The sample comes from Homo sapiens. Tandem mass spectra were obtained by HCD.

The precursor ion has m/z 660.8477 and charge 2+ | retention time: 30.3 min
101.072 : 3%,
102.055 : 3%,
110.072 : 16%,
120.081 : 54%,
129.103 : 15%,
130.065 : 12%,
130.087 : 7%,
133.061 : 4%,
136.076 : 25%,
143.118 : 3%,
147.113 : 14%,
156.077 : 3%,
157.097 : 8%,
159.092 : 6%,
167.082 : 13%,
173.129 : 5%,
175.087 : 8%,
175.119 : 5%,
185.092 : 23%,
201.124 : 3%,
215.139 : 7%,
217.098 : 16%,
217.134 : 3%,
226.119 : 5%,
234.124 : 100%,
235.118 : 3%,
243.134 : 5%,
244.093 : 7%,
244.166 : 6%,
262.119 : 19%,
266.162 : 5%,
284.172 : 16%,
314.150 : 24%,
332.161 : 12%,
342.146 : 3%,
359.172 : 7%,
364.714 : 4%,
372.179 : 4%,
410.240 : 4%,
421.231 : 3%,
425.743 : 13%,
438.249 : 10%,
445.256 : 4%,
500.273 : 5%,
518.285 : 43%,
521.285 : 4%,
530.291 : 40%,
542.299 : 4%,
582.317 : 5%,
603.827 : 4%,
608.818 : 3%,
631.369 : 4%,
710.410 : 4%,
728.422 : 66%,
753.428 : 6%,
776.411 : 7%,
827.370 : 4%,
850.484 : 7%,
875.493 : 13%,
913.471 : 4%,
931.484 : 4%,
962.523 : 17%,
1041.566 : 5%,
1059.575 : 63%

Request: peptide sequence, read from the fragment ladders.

The precursor ion (m/z 660.8477, charge 2+) has a neutral mass of 1319.681 Da.

Start at 19.018 (water plus a proton) and follow the y series from the C-terminus:
y1 147.113: +128.095 = K
y2 284.172: +137.059 = H
y3 421.231: +137.059 = H
y4 518.285: +97.054 = P
y5 631.369: +113.084 = L/I
y6 728.422: +97.053 = P
y7 875.493: +147.071 = F
y8 962.523: +87.030 = S
y9 1059.575: +97.052 = P
The whole peptide (MH+) lies 261.11 above the last y ion, matching a gap consistent with F + N

b series read N-terminus first; origin at a proton (1.007):
b2 262.119: +261.112 = a gap consistent with F + N
b3 359.172: +97.053 = P

Together the steps give <gap 261.112>PSFPLPHHK, with each open stretch written as its mass. Leu and Ile weigh the same, so both are written L.

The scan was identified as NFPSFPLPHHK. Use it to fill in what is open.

- NF: calculated 261.111, observed 261.112
The peptide's calculated mass is 1319.677 Da.

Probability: 0.99
Peaks accounted for: 234.12 [a2]; 728.42 [y6]; 1059.58 [y9]; 120.08 [immonium F]; 518.29 [y4]; 530.29 [y9++]; 314.15 [FPS-H2O internal]; 185.09 [PS internal]; 262.12 [b2]; 962.52 [y8]; 284.17 [y2]; 110.07 [immonium H]; 129.10 [y1-H2O]; 147.11 [y1]; 167.08 [PS-H2O internal]; 875.49 [y7]; 332.16 [FPS internal]; 438.25 [y7++]; 157.10 [PS-CO internal]; 359.17 [b3]; 130.09 [y1-NH3]; 1041.57 [y9-H2O]; 266.16 [y2-H2O]; 500.27 [y4-H2O]; 582.32 [PLPHH internal]; 521.29 [y9-H2O++]; 631.37 [y5]; 364.71 [y6++]; 372.18 [PHH internal]; 542.30 [PSFPL internal]; 445.26 [PLPH internal]; 603.83 [y10++]; 342.15 [b3-NH3]; 235.12 [PH internal]; 421.23 [y3]